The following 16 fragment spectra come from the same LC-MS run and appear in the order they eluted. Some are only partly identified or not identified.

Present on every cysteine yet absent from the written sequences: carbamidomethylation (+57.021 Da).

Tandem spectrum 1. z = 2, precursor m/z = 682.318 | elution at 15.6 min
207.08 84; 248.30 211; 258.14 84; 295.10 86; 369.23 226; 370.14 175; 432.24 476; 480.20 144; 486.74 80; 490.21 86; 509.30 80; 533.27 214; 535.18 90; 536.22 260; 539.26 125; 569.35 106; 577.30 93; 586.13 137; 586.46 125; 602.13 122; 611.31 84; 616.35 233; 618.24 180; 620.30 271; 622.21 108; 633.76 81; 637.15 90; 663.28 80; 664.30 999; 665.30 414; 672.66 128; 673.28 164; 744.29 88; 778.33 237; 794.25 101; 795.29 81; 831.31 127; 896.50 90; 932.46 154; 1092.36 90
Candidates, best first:
* AAEDQASASTPSTK, 0.99
Fragment annotation:
207.08 84 (?); 248.30 211 (?); 258.14 84 (?); 295.10 86 (?); 369.23 226 (b(4)-H2O); 370.14 175 (?); 432.24 476 (y(4)); 480.20 144 (?); 486.74 80 (?); 490.21 86 (?); 509.30 80 (?); 533.27 214 (y(5)); 535.18 90 (?); 536.22 260 (?); 539.26 125 (?); 569.35 106 (b(6)-NH3); 577.30 93 (?); 586.13 137 (b(6)); 586.46 125 (?); 602.13 122 (?); 611.31 84 (y(12)^2); 616.35 233 (?); 618.24 180 (?); 620.30 271 (y(6)); 622.21 108 (?); 633.76 81 (?); 637.15 90 (?); 663.28 80 (?); 664.30 999 (?); 665.30 414 (?); 672.66 128 (?); 673.28 164 (?); 744.29 88 (b(8)); 778.33 237 (y(8)); 794.25 101 (?); 795.29 81 (?); 831.31 127 (b(9)); 896.50 90 (?); 932.46 154 (b(10)); 1092.36 90 (y(11))

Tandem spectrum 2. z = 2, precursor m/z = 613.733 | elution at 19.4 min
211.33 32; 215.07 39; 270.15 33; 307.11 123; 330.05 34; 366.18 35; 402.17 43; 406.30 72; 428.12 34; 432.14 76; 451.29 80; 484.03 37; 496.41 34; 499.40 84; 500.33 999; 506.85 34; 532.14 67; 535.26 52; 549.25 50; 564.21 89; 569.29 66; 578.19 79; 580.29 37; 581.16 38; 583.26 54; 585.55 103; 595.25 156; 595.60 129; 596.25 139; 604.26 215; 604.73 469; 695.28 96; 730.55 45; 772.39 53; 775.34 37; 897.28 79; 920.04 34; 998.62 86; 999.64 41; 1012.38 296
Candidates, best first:
* VDDSDCEVCK, 0.99
Fragment annotation:
211.33 32 (?); 215.07 39 (b(2)); 270.15 33 (?); 307.11 123 (y(2)); 330.05 34 (b(3)); 366.18 35 (?); 402.17 43 (?); 406.30 72 (y(3)); 428.12 34 (?); 432.14 76 (?); 451.29 80 (?); 484.03 37 (?); 496.41 34 (?); 499.40 84 (?); 500.33 999 (?); 506.85 34 (y(8)^2); 532.14 67 (b(5)); 535.26 52 (y(4)); 549.25 50 (?); 564.21 89 (y(9)^2); 569.29 66 (?); 578.19 79 (?); 580.29 37 (?); 581.16 38 (?); 583.26 54 (?); 585.55 103 (?); 595.25 156 (?); 595.60 129 (?); 596.25 139 (?); 604.26 215 (?); 604.73 469 (prec-H2O^2); 695.28 96 (y(5)); 730.55 45 (?); 772.39 53 (?); 775.34 37 (?); 897.28 79 (y(7)); 920.04 34 (?); 998.62 86 (?); 999.64 41 (?); 1012.38 296 (y(8))

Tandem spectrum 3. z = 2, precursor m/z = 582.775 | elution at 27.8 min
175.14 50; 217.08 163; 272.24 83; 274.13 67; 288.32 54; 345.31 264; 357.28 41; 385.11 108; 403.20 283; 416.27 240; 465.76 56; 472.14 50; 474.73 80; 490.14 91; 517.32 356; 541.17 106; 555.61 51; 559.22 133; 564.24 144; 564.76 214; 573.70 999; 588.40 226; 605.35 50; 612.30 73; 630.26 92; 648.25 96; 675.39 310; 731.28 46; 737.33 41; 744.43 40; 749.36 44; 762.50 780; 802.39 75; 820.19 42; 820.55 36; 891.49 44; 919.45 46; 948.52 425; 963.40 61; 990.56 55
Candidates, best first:
* TDGESSATAGLR, 0.99
Fragment annotation:
175.14 50 (y(1)); 217.08 163 (b(2)); 272.24 83 (?); 274.13 67 (b(3)); 288.32 54 (y(2)); 345.31 264 (y(3)); 357.28 41 (?); 385.11 108 (b(4)-H2O); 403.20 283 (b(4)); 416.27 240 (y(4)); 465.76 56 (y(10)-H2O^2); 472.14 50 (b(5)-H2O); 474.73 80 (y(10)^2); 490.14 91 (b(5)); 517.32 356 (y(5)); 541.17 106 (?); 555.61 51 (?); 559.22 133 (b(6)-H2O); 564.24 144 (?); 564.76 214 (?); 573.70 999 (prec-H2O^2); 588.40 226 (y(6)); 605.35 50 (?); 612.30 73 (?); 630.26 92 (b(7)-H2O); 648.25 96 (b(7)); 675.39 310 (y(7)); 731.28 46 (b(8)-H2O); 737.33 41 (?); 744.43 40 (y(8)-H2O); 749.36 44 (b(8)); 762.50 780 (y(8)); 802.39 75 (b(9)-H2O); 820.19 42 (?); 820.55 36 (b(9)); 891.49 44 (y(9)); 919.45 46 (?); 948.52 425 (y(10)); 963.40 61 (?); 990.56 55 (b(11))

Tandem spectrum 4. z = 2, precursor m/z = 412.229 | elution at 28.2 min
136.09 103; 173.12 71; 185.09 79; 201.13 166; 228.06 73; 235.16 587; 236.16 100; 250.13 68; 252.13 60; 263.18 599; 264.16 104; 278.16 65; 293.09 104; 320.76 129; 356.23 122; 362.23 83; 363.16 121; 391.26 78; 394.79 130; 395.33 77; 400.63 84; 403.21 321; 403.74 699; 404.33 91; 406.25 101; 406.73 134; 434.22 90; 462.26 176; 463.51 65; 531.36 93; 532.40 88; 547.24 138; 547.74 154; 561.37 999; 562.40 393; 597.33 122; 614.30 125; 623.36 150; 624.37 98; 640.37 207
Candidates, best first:
* YVVVTDK, 0.95
Fragment annotation:
136.09 103 (?); 173.12 71 (?); 185.09 79 (?); 201.13 166 (?); 228.06 73 (?); 235.16 587 (a(2)); 236.16 100 (?); 250.13 68 (?); 252.13 60 (?); 263.18 599 (b(2)); 264.16 104 (?); 278.16 65 (?); 293.09 104 (?); 320.76 129 (?); 356.23 122 (?); 362.23 83 (b(3)); 363.16 121 (y(3)); 391.26 78 (?); 394.79 130 (?); 395.33 77 (?); 400.63 84 (?); 403.21 321 (prec-H2O^2); 403.74 699 (?); 404.33 91 (?); 406.25 101 (?); 406.73 134 (?); 434.22 90 (?); 462.26 176 (y(4)); 463.51 65 (?); 531.36 93 (?); 532.40 88 (?); 547.24 138 (?); 547.74 154 (?); 561.37 999 (y(5)); 562.40 393 (?); 597.33 122 (?); 614.30 125 (?); 623.36 150 (?); 624.37 98 (?); 640.37 207 (?)

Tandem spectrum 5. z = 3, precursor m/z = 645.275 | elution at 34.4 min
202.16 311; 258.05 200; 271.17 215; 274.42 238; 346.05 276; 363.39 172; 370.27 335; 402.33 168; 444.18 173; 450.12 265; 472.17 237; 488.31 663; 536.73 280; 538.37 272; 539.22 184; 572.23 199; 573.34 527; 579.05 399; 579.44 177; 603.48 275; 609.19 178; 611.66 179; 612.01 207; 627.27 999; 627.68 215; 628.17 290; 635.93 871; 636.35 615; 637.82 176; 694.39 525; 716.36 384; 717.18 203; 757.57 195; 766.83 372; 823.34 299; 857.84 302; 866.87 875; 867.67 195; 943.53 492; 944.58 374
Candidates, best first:
* SNSITHPGEEGMDESSTR, 0.90
Fragment annotation:
202.16 311 (b(2)); 258.05 200 (y(2)-H2O); 271.17 215 (b(3)-H2O); 274.42 238 (?); 346.05 276 (?); 363.39 172 (y(3)); 370.27 335 (?); 402.33 168 (b(4)); 444.18 173 (?); 450.12 265 (y(4)); 472.17 237 (?); 488.31 663 (?); 536.73 280 (?); 538.37 272 (?); 539.22 184 (?); 572.23 199 (?); 573.34 527 (?); 579.05 399 (y(5)); 579.44 177 (?); 603.48 275 (?); 609.19 178 (?); 611.66 179 (?); 612.01 207 (?); 627.27 999 (?); 627.68 215 (?); 628.17 290 (?); 635.93 871 (?); 636.35 615 (?); 637.82 176 (?); 694.39 525 (y(6)); 716.36 384 (y(13)^2); 717.18 203 (?); 757.57 195 (?); 766.83 372 (y(14)^2); 823.34 299 (y(15)^2); 857.84 302 (?); 866.87 875 (y(16)^2); 867.67 195 (?); 943.53 492 (?); 944.58 374 (?)

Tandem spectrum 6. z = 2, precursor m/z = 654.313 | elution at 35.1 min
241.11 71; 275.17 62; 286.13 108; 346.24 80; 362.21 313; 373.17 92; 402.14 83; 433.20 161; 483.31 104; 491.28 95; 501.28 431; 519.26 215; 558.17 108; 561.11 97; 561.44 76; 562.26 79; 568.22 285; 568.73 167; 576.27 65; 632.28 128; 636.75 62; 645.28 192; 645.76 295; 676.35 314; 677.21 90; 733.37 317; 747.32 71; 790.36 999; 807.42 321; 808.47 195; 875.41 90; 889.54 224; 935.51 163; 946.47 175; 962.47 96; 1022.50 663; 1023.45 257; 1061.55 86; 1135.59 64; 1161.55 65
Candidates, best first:
* TAISQMDQASQK, 0.99
Fragment annotation:
241.11 71 (?); 275.17 62 (y(2)); 286.13 108 (b(3)); 346.24 80 (?); 362.21 313 (y(3)); 373.17 92 (b(4)); 402.14 83 (?); 433.20 161 (y(4)); 483.31 104 (b(5)-H2O); 491.28 95 (?); 501.28 431 (b(5)); 519.26 215 (?); 558.17 108 (?); 561.11 97 (?); 561.44 76 (y(5)); 562.26 79 (?); 568.22 285 (y(10)^2); 568.73 167 (?); 576.27 65 (?); 632.28 128 (b(6)); 636.75 62 (?); 645.28 192 (prec-H2O^2); 645.76 295 (?); 676.35 314 (y(6)); 677.21 90 (y(6) M+1); 733.37 317 (?); 747.32 71 (b(7)); 790.36 999 (y(7)-NH3); 807.42 321 (y(7)); 808.47 195 (y(7) M+1); 875.41 90 (b(8)); 889.54 224 (?); 935.51 163 (y(8)); 946.47 175 (b(9)); 962.47 96 (?); 1022.50 663 (y(9)); 1023.45 257 (y(9) M+1); 1061.55 86 (?); 1135.59 64 (y(10)); 1161.55 65 (b(11))

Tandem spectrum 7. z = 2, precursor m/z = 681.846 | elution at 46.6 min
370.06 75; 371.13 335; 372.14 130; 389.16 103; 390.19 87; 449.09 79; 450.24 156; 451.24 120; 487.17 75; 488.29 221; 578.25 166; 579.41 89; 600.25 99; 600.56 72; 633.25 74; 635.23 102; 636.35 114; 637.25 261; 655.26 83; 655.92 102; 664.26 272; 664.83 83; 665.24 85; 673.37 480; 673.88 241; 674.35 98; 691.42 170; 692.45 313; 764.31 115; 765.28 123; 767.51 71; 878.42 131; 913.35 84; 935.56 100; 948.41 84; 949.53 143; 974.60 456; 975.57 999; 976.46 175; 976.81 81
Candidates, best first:
* EMQPSVIQTTTK, 0.90
Fragment annotation:
370.06 75 (?); 371.13 335 (b(3)-H2O); 372.14 130 (?); 389.16 103 (b(3)); 390.19 87 (?); 449.09 79 (?); 450.24 156 (y(4)); 451.24 120 (?); 487.17 75 (?); 488.29 221 (?); 578.25 166 (y(5)); 579.41 89 (?); 600.25 99 (?); 600.56 72 (?); 633.25 74 (?); 635.23 102 (?); 636.35 114 (?); 637.25 261 (?); 655.26 83 (b(6)-NH3); 655.92 102 (?); 664.26 272 (?); 664.83 83 (?); 665.24 85 (?); 673.37 480 (?); 673.88 241 (?); 674.35 98 (?); 691.42 170 (y(6)); 692.45 313 (?); 764.31 115 (?); 765.28 123 (?); 767.51 71 (b(7)-H2O); 878.42 131 (?); 913.35 84 (b(8)); 935.56 100 (?); 948.41 84 (?); 949.53 143 (?); 974.60 456 (y(9)); 975.57 999 (?); 976.46 175 (?); 976.81 81 (?)

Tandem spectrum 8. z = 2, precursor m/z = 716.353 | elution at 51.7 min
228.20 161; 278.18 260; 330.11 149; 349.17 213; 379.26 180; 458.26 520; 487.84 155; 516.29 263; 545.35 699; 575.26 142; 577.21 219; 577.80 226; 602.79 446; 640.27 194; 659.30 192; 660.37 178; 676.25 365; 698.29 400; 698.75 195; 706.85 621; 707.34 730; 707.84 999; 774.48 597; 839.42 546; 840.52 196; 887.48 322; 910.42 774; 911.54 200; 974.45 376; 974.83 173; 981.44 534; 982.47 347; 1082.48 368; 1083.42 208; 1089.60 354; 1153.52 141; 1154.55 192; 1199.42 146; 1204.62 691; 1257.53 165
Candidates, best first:
* NLDDSINDEKLR, 0.99
Fragment annotation:
228.20 161 (b(2)); 278.18 260 (?); 330.11 149 (?); 349.17 213 (?); 379.26 180 (?); 458.26 520 (b(4)); 487.84 155 (y(8)^2); 516.29 263 (?); 545.35 699 (y(4) or b(5)); 575.26 142 (?); 577.21 219 (?); 577.80 226 (?); 602.79 446 (y(10)^2); 640.27 194 (b(6)-H2O); 659.30 192 (y(11)^2); 660.37 178 (y(5)); 676.25 365 (?); 698.29 400 (?); 698.75 195 (?); 706.85 621 (?); 707.34 730 (prec-H2O^2); 707.84 999 (?); 774.48 597 (y(6)); 839.42 546 (?); 840.52 196 (?); 887.48 322 (y(7)); 910.42 774 (?); 911.54 200 (?); 974.45 376 (y(8)); 974.83 173 (?); 981.44 534 (?); 982.47 347 (?); 1082.48 368 (?); 1083.42 208 (?); 1089.60 354 (y(9)); 1153.52 141 (?); 1154.55 192 (?); 1199.42 146 (?); 1204.62 691 (y(10)); 1257.53 165 (b(11))

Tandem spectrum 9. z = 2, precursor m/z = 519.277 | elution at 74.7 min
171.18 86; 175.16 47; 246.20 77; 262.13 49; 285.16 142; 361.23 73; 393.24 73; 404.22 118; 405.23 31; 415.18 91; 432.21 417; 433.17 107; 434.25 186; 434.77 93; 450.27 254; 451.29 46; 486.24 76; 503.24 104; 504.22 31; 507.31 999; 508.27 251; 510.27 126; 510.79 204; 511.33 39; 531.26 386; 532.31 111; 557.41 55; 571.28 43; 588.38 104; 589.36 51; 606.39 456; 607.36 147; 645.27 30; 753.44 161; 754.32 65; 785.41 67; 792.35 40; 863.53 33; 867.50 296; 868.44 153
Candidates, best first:
* AVNFVGGFAR, 0.99
Fragment annotation:
171.18 86 (b(2)); 175.16 47 (y(1)); 246.20 77 (y(2)); 262.13 49 (?); 285.16 142 (b(3)); 361.23 73 (?); 393.24 73 (y(3)); 404.22 118 (a(4)); 405.23 31 (?); 415.18 91 (b(4)-NH3); 432.21 417 (b(4)); 433.17 107 (b(4) M+1); 434.25 186 (y(8)^2); 434.77 93 (?); 450.27 254 (y(4)); 451.29 46 (y(4) M+1); 486.24 76 (?); 503.24 104 (?); 504.22 31 (?); 507.31 999 (y(5)); 508.27 251 (y(5) M+1); 510.27 126 (prec-H2O^2); 510.79 204 (?); 511.33 39 (?); 531.26 386 (b(5)); 532.31 111 (b(5) M+1); 557.41 55 (?); 571.28 43 (b(6)-NH3); 588.38 104 (b(6)); 589.36 51 (?); 606.39 456 (y(6)); 607.36 147 (y(6) M+1); 645.27 30 (b(7)); 753.44 161 (y(7)); 754.32 65 (y(7) M+1); 785.41 67 (?); 792.35 40 (b(8)); 863.53 33 (b(9)); 867.50 296 (y(8)); 868.44 153 (y(8) M+1)

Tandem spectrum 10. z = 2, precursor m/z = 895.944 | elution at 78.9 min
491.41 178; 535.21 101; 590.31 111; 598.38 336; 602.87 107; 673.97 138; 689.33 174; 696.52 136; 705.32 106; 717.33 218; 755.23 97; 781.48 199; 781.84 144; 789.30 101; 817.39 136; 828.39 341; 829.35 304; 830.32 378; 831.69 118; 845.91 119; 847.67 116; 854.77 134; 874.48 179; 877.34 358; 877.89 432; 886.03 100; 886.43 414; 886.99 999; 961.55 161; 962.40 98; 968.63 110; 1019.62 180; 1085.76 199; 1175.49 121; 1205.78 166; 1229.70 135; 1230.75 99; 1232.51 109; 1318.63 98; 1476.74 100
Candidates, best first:
* QWGTLDATTGAVVTDQK, 0.99
Fragment annotation:
491.41 178 (y(4)); 535.21 101 (?); 590.31 111 (y(5)); 598.38 336 (?); 602.87 107 (?); 673.97 138 (?); 689.33 174 (y(6)); 696.52 136 (?); 705.32 106 (?); 717.33 218 (?); 755.23 97 (b(7)-NH3); 781.48 199 (?); 781.84 144 (?); 789.30 101 (?); 817.39 136 (y(8)); 828.39 341 (?); 829.35 304 (?); 830.32 378 (?); 831.69 118 (?); 845.91 119 (?); 847.67 116 (?); 854.77 134 (?); 874.48 179 (?); 877.34 358 (?); 877.89 432 (?); 886.03 100 (?); 886.43 414 (?); 886.99 999 (prec-H2O^2); 961.55 161 (?); 962.40 98 (?); 968.63 110 (?); 1019.62 180 (y(10)); 1085.76 199 (?); 1175.49 121 (?); 1205.78 166 (y(12)); 1229.70 135 (?); 1230.75 99 (?); 1232.51 109 (?); 1318.63 98 (y(13)); 1476.74 100 (y(15))

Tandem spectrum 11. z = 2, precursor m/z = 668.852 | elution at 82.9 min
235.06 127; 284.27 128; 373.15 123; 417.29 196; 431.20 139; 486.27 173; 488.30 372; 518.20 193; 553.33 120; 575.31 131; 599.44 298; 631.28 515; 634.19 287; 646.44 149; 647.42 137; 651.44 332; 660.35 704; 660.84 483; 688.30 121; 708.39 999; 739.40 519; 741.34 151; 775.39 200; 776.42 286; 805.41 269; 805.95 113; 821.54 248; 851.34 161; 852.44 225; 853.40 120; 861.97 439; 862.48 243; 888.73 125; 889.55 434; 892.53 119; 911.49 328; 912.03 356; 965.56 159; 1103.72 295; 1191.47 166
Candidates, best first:
* SM(+15.99)TLLEASELVK, 0.90
Fragment annotation:
235.06 127 (b(2)); 284.27 128 (?); 373.15 123 (?); 417.29 196 (?); 431.20 139 (b(4)-H2O); 486.27 173 (?); 488.30 372 (y(4)); 518.20 193 (?); 553.33 120 (?); 575.31 131 (y(5)); 599.44 298 (?); 631.28 515 (?); 634.19 287 (?); 646.44 149 (y(6)); 647.42 137 (?); 651.44 332 (?); 660.35 704 (?); 660.84 483 (prec-NH3^2); 688.30 121 (?); 708.39 999 (?); 739.40 519 (?); 741.34 151 (?); 775.39 200 (y(7)); 776.42 286 (?); 805.41 269 (?); 805.95 113 (?); 821.54 248 (?); 851.34 161 (?); 852.44 225 (?); 853.40 120 (?); 861.97 439 (?); 862.48 243 (?); 888.73 125 (y(8)); 889.55 434 (?); 892.53 119 (?); 911.49 328 (?); 912.03 356 (?); 965.56 159 (?); 1103.72 295 (?); 1191.47 166 (?)

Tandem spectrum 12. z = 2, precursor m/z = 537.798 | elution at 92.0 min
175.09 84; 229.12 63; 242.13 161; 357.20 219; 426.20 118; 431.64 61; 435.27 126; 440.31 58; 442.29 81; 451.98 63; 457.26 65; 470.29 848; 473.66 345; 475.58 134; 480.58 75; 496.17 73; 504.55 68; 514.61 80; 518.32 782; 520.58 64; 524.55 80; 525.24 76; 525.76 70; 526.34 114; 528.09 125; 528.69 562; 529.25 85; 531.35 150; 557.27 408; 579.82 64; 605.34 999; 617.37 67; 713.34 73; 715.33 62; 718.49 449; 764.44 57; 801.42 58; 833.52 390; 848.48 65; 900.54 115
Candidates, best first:
* GALDLSPFVR, 0.99
Fragment annotation:
175.09 84 (y(1)); 229.12 63 (?); 242.13 161 (b(3)); 357.20 219 (b(4)); 426.20 118 (?); 431.64 61 (?); 435.27 126 (?); 440.31 58 (?); 442.29 81 (a(5)); 451.98 63 (?); 457.26 65 (?); 470.29 848 (b(5)); 473.66 345 (y(8)^2); 475.58 134 (?); 480.58 75 (?); 496.17 73 (?); 504.55 68 (?); 514.61 80 (?); 518.32 782 (y(4)); 520.58 64 (?); 524.55 80 (?); 525.24 76 (?); 525.76 70 (?); 526.34 114 (?); 528.09 125 (?); 528.69 562 (prec-H2O^2); 529.25 85 (?); 531.35 150 (?); 557.27 408 (b(6)); 579.82 64 (?); 605.34 999 (y(5)); 617.37 67 (?); 713.34 73 (?); 715.33 62 (?); 718.49 449 (y(6)); 764.44 57 (?); 801.42 58 (b(8)); 833.52 390 (y(7)); 848.48 65 (?); 900.54 115 (b(9))

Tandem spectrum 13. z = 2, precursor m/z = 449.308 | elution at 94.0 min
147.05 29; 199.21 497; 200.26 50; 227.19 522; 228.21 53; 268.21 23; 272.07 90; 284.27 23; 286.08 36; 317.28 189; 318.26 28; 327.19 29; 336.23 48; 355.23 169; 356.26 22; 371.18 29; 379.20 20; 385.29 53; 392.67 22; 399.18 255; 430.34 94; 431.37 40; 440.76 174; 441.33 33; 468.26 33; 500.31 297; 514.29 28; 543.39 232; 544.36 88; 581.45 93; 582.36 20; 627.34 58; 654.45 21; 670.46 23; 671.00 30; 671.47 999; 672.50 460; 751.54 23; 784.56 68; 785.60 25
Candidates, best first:
* LLQLLGLK, 0.75
* LLQLLGIK, 0.20
Mass alone cannot separate the I and L versions.
Fragment annotation, taking the likeliest candidate:
147.05 29 (y(1)); 199.21 497 (a(2)); 200.26 50 (?); 227.19 522 (b(2)); 228.21 53 (?); 268.21 23 (?); 272.07 90 (y(5)^2); 284.27 23 (?); 286.08 36 (?); 317.28 189 (y(3)); 318.26 28 (?); 327.19 29 (a(3)); 336.23 48 (y(6)^2); 355.23 169 (b(3)); 356.26 22 (b(3) M+1); 371.18 29 (?); 379.20 20 (?); 385.29 53 (?); 392.67 22 (?); 399.18 255 (?); 430.34 94 (y(4)); 431.37 40 (?); 440.76 174 (?); 441.33 33 (?); 468.26 33 (b(4)); 500.31 297 (?); 514.29 28 (?); 543.39 232 (y(5)); 544.36 88 (y(5) M+1); 581.45 93 (b(5)); 582.36 20 (b(5) M+1); 627.34 58 (?); 654.45 21 (y(6)-NH3); 670.46 23 (?); 671.00 30 (?); 671.47 999 (y(6)); 672.50 460 (y(6) M+1); 751.54 23 (b(7)); 784.56 68 (y(7)); 785.60 25 (y(7) M+1)

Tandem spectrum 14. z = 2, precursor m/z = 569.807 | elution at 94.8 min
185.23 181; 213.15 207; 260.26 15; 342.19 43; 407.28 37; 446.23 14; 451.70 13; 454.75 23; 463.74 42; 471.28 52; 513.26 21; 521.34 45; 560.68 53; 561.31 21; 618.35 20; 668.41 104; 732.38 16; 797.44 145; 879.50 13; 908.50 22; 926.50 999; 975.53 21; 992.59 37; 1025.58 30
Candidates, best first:
* LVEEFNFLK, 0.99
Fragment annotation:
185.23 181 (a(2)); 213.15 207 (b(2)); 260.26 15 (y(2)); 342.19 43 (b(3)); 407.28 37 (y(3)); 446.23 14 (?); 451.70 13 (?); 454.75 23 (y(7)-H2O^2); 463.74 42 (y(7)^2); 471.28 52 (b(4)); 513.26 21 (y(8)^2); 521.34 45 (y(4)); 560.68 53 (?); 561.31 21 (?); 618.35 20 (b(5)); 668.41 104 (y(5)); 732.38 16 (b(6)); 797.44 145 (y(6)); 879.50 13 (b(7)); 908.50 22 (y(7)-H2O); 926.50 999 (y(7)); 975.53 21 (b(8)-NH3); 992.59 37 (b(8)); 1025.58 30 (y(8))

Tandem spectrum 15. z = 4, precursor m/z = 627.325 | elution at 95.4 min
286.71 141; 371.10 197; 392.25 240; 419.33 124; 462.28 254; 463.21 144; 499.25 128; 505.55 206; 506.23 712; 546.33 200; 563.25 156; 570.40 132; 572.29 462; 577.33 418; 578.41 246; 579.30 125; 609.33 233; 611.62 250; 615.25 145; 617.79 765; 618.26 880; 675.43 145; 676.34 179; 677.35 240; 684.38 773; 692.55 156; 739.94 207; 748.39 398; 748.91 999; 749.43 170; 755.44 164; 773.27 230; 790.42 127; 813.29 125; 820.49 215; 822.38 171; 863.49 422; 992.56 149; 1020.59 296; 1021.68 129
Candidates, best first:
* VAGAHQADLFETLRPLAGSPNWR, 0.90
Fragment annotation:
286.71 141 (y(4)^2); 371.10 197 (?); 392.25 240 (?); 419.33 124 (?); 462.28 254 (?); 463.21 144 (?); 499.25 128 (y(9)^2); 505.55 206 (?); 506.23 712 (b(10)^2); 546.33 200 (b(6)-H2O); 563.25 156 (?); 570.40 132 (b(11)^2); 572.29 462 (y(4)); 577.33 418 (y(10)^2); 578.41 246 (?); 579.30 125 (?); 609.33 233 (?); 611.62 250 (?); 615.25 145 (?); 617.79 765 (?); 618.26 880 (b(7)-NH3); 675.43 145 (?); 676.34 179 (?); 677.35 240 (b(13)^2); 684.38 773 (y(12)^2); 692.55 156 (?); 739.94 207 (?); 748.39 398 (?); 748.91 999 (y(13)^2); 749.43 170 (?); 755.44 164 (b(14)^2); 773.27 230 (?); 790.42 127 (?); 813.29 125 (?); 820.49 215 (?); 822.38 171 (y(14)^2); 863.49 422 (b(9)); 992.56 149 (b(10)-H2O); 1020.59 296 (?); 1021.68 129 (?)

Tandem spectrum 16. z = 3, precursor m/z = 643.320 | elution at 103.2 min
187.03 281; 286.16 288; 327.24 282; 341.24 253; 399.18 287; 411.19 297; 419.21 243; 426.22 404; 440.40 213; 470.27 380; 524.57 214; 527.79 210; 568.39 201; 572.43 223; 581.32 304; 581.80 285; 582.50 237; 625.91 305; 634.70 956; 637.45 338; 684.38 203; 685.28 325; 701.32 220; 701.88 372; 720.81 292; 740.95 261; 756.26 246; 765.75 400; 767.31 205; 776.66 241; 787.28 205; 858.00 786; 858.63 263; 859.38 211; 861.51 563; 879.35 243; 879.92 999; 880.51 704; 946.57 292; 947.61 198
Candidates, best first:
* GIDIQGVEHVINYDMPK, 0.90
Fragment annotation:
187.03 281 (?); 286.16 288 (b(3)); 327.24 282 (y(5)^2); 341.24 253 (?); 399.18 287 (b(4)); 411.19 297 (?); 419.21 243 (?); 426.22 404 (?); 440.40 213 (?); 470.27 380 (?); 524.57 214 (?); 527.79 210 (?); 568.39 201 (?); 572.43 223 (b(11)-H2O^2); 581.32 304 (b(11)^2); 581.80 285 (?); 582.50 237 (?); 625.91 305 (?); 634.70 956 (?); 637.45 338 (prec-H2O^3); 684.38 203 (?); 685.28 325 (?); 701.32 220 (y(12)^2); 701.88 372 (?); 720.81 292 (?); 740.95 261 (?); 756.26 246 (?); 765.75 400 (y(13)^2); 767.31 205 (y(6)); 776.66 241 (?); 787.28 205 (?); 858.00 786 (?); 858.63 263 (?); 859.38 211 (?); 861.51 563 (?); 879.35 243 (?); 879.92 999 (y(15)^2); 880.51 704 (y(7)); 946.57 292 (?); 947.61 198 (?)

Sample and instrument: Derived from Prymnesium parvum. Bottom-up label-free proteomics of the haptophyte alga Prymnesium parvum strain 12B1, aimed at finding tryptic peptides that confirm expression of the putative giant PKZILLA polyketide synthase proteins. One cell pellet was digested and injected three times as technical replicates. Sample details: strain: 12B1; material: lyophilized cell pellet; extract: tryptic peptides (urea/SDS lysate). Protease for the digest: trypsin. The peptide ions were fragmented by CID; the mass spectrometer was Orbitrap Fusion. The fragment scans are low resolution (about ±0.5 m/z).